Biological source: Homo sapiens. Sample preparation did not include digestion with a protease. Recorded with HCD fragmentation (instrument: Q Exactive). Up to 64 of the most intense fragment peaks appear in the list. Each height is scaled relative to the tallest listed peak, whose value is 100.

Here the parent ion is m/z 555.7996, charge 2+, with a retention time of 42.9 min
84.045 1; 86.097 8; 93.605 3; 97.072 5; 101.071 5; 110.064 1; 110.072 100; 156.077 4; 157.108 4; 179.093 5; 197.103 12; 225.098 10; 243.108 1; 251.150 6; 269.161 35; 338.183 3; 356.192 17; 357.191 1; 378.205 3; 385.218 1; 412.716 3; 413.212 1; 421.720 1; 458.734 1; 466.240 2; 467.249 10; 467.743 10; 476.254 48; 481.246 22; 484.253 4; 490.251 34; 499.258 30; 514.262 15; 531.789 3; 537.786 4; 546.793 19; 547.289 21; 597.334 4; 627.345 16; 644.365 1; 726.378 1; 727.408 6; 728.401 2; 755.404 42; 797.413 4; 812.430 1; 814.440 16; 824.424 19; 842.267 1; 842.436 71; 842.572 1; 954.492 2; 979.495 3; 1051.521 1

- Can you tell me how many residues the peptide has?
  9 residues in total.

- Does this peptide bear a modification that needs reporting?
  Modifications to report: none.

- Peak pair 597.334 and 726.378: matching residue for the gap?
  The peaks are 129.044 apart, matching glutamate (E) with residue mass 129.043.

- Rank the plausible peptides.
  REVEIQSHL
Assignment confidence: confident
Lower-ranked matches: none

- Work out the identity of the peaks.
  269.161 is y2+, 356.192 is y3+, 484.253 is y4+, 597.334 is y5+, 726.378 is y6+, 954.492 is y8+, 385.218 is b3+, 514.262 is b4+, 627.345 is b5+, 755.404 is b6+, 378.205 is b6++, 842.436 is b7+, 421.720 is b7++, 979.495 is b8+, 490.251 is b8++, 251.150 is y2-H2O+, 338.183 is y3-H2O+, 466.240 is y4-H2O+, 824.424 is b7-H2O+, 412.716 is b7-H2O++, 413.212 is b7-NH3++, 481.246 is b8-H2O++, 727.408 is a6+, 814.440 is a7+, 546.793 is parent-H2O++, 547.289 is parent-NH3++, 197.103 is int. SH-CO, 225.098 is int. SH, 84.045 is imm. E-H2O, 86.097 is imm. L/I, 101.071 is imm. Q, 110.072 is imm. H